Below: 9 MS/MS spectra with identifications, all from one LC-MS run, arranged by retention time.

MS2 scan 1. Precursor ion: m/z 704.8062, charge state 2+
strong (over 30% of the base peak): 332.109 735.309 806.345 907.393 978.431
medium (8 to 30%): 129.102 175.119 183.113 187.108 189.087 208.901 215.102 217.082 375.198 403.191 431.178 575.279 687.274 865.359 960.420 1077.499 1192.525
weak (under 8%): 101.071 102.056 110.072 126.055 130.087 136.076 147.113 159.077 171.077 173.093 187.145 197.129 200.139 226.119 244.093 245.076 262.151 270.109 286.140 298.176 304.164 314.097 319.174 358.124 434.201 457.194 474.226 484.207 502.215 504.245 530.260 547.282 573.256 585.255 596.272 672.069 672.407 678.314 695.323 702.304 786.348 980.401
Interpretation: SEDVATAC(cam)AEAER (99%)
Modifications: carbamidomethylation on C8; Theoretical neutral mass: 1407.5936 Da; Matched intensity: 69%; Precursor neutral mass: 1407.598 Da; Stretches of unproven order: S1-E2
Fragment annotation:
175.119	y1
304.164	y2
375.198	y3
504.245	y4
575.279	y5
735.309	y6
806.345	y7
907.393	y8
978.431	y9
1077.499	y10
1192.525	y11
217.082	b2
332.109	b3
431.178	b4
502.215	b5
960.420	y9-18
314.097	b3-18
484.207	b5-18
585.255	b6-18
189.087	a2
173.093	internal AT
187.108	internal DV-28
215.102	internal DV
245.076	internal ED
286.140	internal DVA
102.056	Imm-E

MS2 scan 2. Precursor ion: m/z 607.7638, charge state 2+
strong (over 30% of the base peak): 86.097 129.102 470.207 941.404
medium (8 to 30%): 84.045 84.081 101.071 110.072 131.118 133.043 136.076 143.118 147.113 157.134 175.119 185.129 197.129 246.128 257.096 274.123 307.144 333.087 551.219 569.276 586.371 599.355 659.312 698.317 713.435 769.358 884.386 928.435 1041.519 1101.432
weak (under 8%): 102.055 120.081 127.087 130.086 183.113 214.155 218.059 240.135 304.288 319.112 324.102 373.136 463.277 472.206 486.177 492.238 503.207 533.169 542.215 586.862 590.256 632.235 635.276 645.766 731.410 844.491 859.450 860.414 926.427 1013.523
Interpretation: IC(cam)GDAEVYC(cam)K (99%)
Modifications: carbamidomethylation on C2 and carbamidomethylation on C9; Theoretical neutral mass: 1213.5107 Da; Matched intensity: 56%; Precursor neutral mass: 1213.513 Da; Stretches of unproven order: none
Fragment annotation:
147.113	y1
307.144	y2
470.207	y3
569.276	y4
698.317	y5
769.358	y6
884.386	y7
941.404	y8
1101.432	y9
551.219	y9(2+)
274.123	b2
129.102	y1-18
130.086	y1-17
542.215	y9-18(2+)
246.128	a2
218.059	internal C(cam)G
324.102	internal YC(cam)
333.087	internal C(cam)GD
373.136	internal GDAE
84.045	Imm-E-18
84.081	Imm-K-17
86.097	Imm-L/I
102.055	Imm-E
133.043	Imm-C(cam)
136.076	Imm-Y

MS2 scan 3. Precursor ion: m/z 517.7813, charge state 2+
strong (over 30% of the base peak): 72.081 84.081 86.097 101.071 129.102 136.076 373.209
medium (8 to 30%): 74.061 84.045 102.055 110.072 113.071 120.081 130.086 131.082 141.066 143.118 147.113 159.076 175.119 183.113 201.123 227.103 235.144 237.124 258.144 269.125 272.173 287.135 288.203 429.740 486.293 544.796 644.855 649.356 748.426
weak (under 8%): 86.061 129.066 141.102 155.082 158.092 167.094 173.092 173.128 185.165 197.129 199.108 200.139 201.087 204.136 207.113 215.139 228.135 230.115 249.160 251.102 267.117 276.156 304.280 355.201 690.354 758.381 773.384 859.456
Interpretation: GTQVYLPEK (99%)
Modifications: none; Theoretical neutral mass: 1033.5444 Da; Matched intensity: 72%; Precursor neutral mass: 1033.548 Da; Stretches of unproven order: G1-T2
Fragment annotation:
147.113	y1
276.156	y2
373.209	y3
486.293	y4
649.356	y5
748.426	y6
159.076	b2
287.135	b3
129.102	y1-18
130.086	y1-17
258.144	y2-18
355.201	y3-18
859.456	y7-17
429.740	y7-18(2+)
141.066	b2-18
269.125	b3-18
131.082	a2
199.108	internal PE-28
200.139	internal QV-28
227.103	internal PE
228.135	internal QV
230.115	internal TQ
72.081	Imm-V
74.061	Imm-T
84.045	Imm-E-18
84.081	Imm-K-17
86.097	Imm-L/I
101.071	Imm-Q
102.055	Imm-E
136.076	Imm-Y

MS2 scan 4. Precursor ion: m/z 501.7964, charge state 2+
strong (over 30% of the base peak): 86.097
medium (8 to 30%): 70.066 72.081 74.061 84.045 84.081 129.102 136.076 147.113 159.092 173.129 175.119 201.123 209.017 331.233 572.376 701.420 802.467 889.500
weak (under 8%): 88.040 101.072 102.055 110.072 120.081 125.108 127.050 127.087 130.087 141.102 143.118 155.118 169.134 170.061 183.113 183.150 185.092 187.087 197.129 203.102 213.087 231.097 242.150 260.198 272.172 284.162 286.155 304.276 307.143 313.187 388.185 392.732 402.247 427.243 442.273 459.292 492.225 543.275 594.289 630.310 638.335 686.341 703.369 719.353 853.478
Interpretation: LSTELQAIK (99%)
Modifications: none; Theoretical neutral mass: 1001.5757 Da; Matched intensity: 61%; Precursor neutral mass: 1001.578 Da; Stretches of unproven order: none
Fragment annotation:
147.113	y1
260.198	y2
331.233	y3
459.292	y4
572.376	y5
701.420	y6
802.467	y7
889.500	y8
201.123	b2
129.102	y1-18
130.087	y1-17
392.732	y7-18(2+)
183.113	b2-18
284.162	b3-18
173.129	a2
203.102	internal TE-28
213.087	internal TE-18
231.097	internal TE
242.150	internal LQ
313.187	internal LQA
74.061	Imm-T
84.045	Imm-E-18
84.081	Imm-K-17
86.097	Imm-L/I
101.072	Imm-Q
102.055	Imm-E

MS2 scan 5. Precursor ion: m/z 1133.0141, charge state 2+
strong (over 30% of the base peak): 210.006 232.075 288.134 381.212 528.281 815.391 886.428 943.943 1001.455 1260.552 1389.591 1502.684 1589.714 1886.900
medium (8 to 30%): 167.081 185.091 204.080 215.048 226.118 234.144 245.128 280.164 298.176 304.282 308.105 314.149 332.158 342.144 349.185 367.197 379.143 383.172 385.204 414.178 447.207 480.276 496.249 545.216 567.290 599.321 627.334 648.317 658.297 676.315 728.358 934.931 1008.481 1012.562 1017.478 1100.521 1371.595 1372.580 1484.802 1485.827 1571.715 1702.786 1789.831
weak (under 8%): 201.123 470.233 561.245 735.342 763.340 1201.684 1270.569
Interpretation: AC(cam)FPSLSIEC(cam)VDASEAFFSK (99%)
Modifications: carbamidomethylation on C2 and carbamidomethylation on C10; Theoretical neutral mass: 2264.0130 Da; Matched intensity: 75%; Precursor neutral mass: 2264.014 Da; Stretches of unproven order: A1-C2, S19-K20
Fragment annotation:
234.144	y2
381.212	y3
528.281	y4
599.321	y5
728.358	y6
815.391	y7
886.428	y8
1001.455	y9
1100.521	y10
1260.552	y11
1389.591	y12
1502.684	y13
1589.714	y14
1702.786	y15
1789.831	y16
943.943	y17(2+)
1017.478	y18(2+)
232.075	b2
379.143	b3
676.315	b6
763.340	b7
1371.595	y12-18
1372.580	y12-17
1571.715	y14-18
934.931	y17-18(2+)
1008.481	y18-18(2+)
545.216	b5-18
658.297	b6-18
204.080	a2
648.317	a6
167.081	internal PS-18
185.091	internal PS
201.123	internal SL
245.128	internal FP
280.164	internal PSL-18
298.176	internal PSL
308.105	internal C(cam)F
314.149	internal FPS-18
332.158	internal FPS
627.334	internal PSLSIE

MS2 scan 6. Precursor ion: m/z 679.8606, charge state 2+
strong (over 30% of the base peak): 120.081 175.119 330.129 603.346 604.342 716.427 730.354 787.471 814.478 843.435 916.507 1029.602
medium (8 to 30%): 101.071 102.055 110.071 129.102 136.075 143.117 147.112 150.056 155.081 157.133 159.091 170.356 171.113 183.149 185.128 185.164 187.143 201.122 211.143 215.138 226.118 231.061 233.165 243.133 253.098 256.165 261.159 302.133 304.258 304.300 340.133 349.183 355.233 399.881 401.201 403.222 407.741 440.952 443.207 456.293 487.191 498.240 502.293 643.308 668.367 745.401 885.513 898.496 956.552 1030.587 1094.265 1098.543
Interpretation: DDVLEALTVLDR (99%)
Modifications: none; Theoretical neutral mass: 1357.7089 Da; Matched intensity: 32%; Precursor neutral mass: 1357.707 Da; Stretches of unproven order: L10-D11
Fragment annotation:
175.119	y1
403.222	y3
502.293	y4
603.346	y5
716.427	y6
787.471	y7
916.507	y8
1029.602	y9
231.061	b2
330.129	b3
443.207	b4
898.496	y8-18
302.133	a3
102.055	Imm-E
Probably co-isolated: LAALVVSVADAAAAPLASAVTR [z=3] - b2 185.128, b3 256.165, y6 604.342, y8 814.478, y9 885.513, y10 956.552

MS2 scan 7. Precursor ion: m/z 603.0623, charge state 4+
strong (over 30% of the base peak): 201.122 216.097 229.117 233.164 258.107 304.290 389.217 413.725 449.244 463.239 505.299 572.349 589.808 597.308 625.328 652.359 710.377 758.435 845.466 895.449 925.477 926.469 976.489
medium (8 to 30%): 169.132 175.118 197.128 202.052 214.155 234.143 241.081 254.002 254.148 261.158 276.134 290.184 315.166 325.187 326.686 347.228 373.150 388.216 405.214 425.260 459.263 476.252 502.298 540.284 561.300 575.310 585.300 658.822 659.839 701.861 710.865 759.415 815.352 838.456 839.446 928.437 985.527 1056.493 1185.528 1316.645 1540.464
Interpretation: LFQLLDDAREDVVDGAFSALSK (90%)
Modifications: none; Theoretical neutral mass: 2408.2224 Da; Matched intensity: 26%; Precursor neutral mass: 2408.220 Da; Stretches of unproven order: L1-F2, L5-D11, D14-A16, S18-A19, S21-K22
Fragment annotation:
234.143	y2
347.228	y3
505.299	y5
652.359	y6
326.686	y6(2+)
895.449	y9
261.158	b2
389.217	b3
502.298	b4
1316.645	b11
658.822	b11(2+)
201.122	y4-17(2+)
233.164	a2
276.134	internal GAF

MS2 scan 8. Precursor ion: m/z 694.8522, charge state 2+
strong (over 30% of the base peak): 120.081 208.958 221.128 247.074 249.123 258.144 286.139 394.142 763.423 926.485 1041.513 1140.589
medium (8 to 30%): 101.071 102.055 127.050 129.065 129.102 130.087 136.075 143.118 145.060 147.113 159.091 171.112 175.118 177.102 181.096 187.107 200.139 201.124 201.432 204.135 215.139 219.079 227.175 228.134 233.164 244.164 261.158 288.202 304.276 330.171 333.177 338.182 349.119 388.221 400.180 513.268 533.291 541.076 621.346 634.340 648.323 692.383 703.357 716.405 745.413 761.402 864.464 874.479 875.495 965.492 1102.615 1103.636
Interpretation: TFVDYAAWFLR (99%)
Modifications: none; Theoretical neutral mass: 1387.6925 Da; Matched intensity: 42%; Precursor neutral mass: 1387.690 Da; Stretches of unproven order: T1-F2, W8-F9
Fragment annotation:
175.118	y1
288.202	y2
621.346	y4
692.383	y5
763.423	y6
926.485	y7
1041.513	y8
1140.589	y9
249.123	b2
338.182	y5-17(2+)
221.128	a2
233.164	internal FL-28
261.158	internal FL
120.081	Imm-F
136.075	Imm-Y
159.091	Imm-W

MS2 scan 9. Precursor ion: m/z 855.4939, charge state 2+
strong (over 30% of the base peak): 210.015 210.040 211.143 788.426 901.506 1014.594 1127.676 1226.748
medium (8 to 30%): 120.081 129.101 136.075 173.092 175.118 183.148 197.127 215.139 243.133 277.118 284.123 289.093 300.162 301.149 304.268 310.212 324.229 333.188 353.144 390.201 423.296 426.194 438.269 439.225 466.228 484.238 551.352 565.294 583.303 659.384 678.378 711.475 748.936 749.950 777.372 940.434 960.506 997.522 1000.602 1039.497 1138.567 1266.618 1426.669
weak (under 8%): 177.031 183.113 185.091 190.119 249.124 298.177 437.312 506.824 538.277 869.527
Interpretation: EGSPLVLLLENVIASR (99%)
Modifications: none; Theoretical neutral mass: 1708.9723 Da; Matched intensity: 55%; Precursor neutral mass: 1708.973 Da; Stretches of unproven order: E1-L5, N11-I13, A14-S15
Fragment annotation:
175.118	y1
333.188	y3
659.384	y6
788.426	y7
901.506	y8
1014.594	y9
1127.676	y10
1226.748	y11
484.238	b5
583.303	b6
353.144	b4-18
466.228	b5-18
565.294	b6-18
678.378	b7-18
183.148	internal PL-28
185.091	internal SP
211.143	internal PL
215.139	internal LE-28
243.133	internal LE
298.177	internal SPL
310.212	internal PLV
423.296	internal PLVL

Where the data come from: The biological source of the sample is Toxoplasma gondii GT1. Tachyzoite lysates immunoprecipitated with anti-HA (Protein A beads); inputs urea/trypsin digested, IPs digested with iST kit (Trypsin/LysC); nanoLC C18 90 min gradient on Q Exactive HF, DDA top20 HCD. Conditions of this sample: material: tachyzoites. Digested with trypsin.